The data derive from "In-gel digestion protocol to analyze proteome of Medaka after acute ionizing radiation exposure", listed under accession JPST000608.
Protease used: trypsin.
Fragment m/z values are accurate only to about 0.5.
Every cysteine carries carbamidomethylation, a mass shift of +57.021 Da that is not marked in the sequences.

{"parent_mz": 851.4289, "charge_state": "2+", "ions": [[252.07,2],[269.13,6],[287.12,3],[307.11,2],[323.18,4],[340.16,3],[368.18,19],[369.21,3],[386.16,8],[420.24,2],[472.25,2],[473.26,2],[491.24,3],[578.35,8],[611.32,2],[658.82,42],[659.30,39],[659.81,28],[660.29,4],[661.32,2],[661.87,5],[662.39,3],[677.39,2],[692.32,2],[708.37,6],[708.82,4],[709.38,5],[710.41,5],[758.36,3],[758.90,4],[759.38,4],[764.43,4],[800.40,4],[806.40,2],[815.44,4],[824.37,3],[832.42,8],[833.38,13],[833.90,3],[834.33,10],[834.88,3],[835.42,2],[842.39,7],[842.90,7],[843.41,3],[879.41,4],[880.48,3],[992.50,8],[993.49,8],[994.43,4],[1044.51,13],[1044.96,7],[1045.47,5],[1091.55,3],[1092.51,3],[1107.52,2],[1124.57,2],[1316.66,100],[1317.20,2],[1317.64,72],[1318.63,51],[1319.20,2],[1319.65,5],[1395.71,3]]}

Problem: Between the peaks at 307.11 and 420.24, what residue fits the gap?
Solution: Gap of 113.13 observed, consistent with residue mass 113.08 for leucine or isoleucine (L/I).

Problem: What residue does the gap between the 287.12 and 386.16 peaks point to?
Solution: Gap: 99.04 | Match: valine (V) | Residue mass: 99.07

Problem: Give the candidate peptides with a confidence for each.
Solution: GQTVPQVNNSVSALCK
Posterior probability: 99%

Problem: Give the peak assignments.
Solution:
269.13	b(3)-H2O
287.12	b(3)
307.11	y(2)
368.18	b(4)-H2O
386.16	b(4)
420.24	y(3)
491.24	y(4)
578.35	y(5)
611.32	b(6)
658.82	y(12)++
677.39	y(6)
692.32	b(7)-H2O
708.37	y(13)++
710.41	b(7)
758.90	y(14)++
764.43	y(7)
806.40	b(8)-H2O
824.37	b(8)
842.39	precursor-H2O++
992.50	y(9)
1091.55	y(10)
1092.51	y(10) M+1
1107.52	b(11)-NH3
1124.57	b(11)
1316.66	y(12)
1395.71	b(14)

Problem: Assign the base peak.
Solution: mz=1316.66; ion=y(12); description=the last 12 residues (PQVNNSVSALCK), charge 1+

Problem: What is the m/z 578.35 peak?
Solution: m/z 578.35 represents y(5), namely the last 5 residues (SALCK), charge 1+.

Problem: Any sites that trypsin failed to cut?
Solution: None were missed.

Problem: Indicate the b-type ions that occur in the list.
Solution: b3, b4, b6, b7, b8, b11 and b14.